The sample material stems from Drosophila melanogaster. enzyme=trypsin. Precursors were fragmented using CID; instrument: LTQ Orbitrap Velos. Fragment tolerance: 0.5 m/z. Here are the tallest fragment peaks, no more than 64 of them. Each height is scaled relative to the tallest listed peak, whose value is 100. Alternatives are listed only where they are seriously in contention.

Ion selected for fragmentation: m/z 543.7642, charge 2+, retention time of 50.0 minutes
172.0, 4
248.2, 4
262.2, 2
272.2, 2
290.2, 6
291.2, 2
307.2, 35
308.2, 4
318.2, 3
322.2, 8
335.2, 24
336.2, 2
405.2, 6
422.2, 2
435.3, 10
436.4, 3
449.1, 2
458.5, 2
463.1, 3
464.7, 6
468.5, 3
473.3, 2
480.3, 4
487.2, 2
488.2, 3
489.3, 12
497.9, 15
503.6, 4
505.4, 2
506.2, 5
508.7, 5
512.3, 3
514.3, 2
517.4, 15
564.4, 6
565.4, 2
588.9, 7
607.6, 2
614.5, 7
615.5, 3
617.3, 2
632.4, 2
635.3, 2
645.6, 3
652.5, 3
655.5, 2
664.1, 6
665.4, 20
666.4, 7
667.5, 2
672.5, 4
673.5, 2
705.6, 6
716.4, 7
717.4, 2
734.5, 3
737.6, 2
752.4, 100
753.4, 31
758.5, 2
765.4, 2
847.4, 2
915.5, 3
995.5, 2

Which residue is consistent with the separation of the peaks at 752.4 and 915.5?
gap=163.1; residue=tyrosine (Y); residue mass=163.1

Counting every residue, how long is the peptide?
8 residues long.

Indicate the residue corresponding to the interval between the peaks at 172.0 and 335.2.
The gap amounts to 163.2; the matching residue is tyrosine (Y) at residue mass 163.1.

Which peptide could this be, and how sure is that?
{"(+57.02)-NYSTELFR": "high"}

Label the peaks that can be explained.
{"y2": 322.2, "y3": 435.3, "y4": 564.4, "y5": 665.4, "y6": 752.4, "y7": 915.5, "y7(2+)": 458.5, "b1": 172.0, "b2": 335.2, "b6": 765.4, "y6-H2O": 734.5, "b2-NH3": 318.2, "b3-NH3": 405.2, "b4-NH3": 506.2, "a2": 307.2, "y3+i": 436.4, "y4+i": 565.4, "y5+i": 666.4, "y6+i": 753.4}

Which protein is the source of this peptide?
Myosin heavy chain, muscle (Mhc, P05661), residues 1475 to 1482; number of other genes with the same peptide: 1.

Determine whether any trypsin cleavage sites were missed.
There are none.

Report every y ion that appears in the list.
y2, y3, y4, y5, y6 and y7.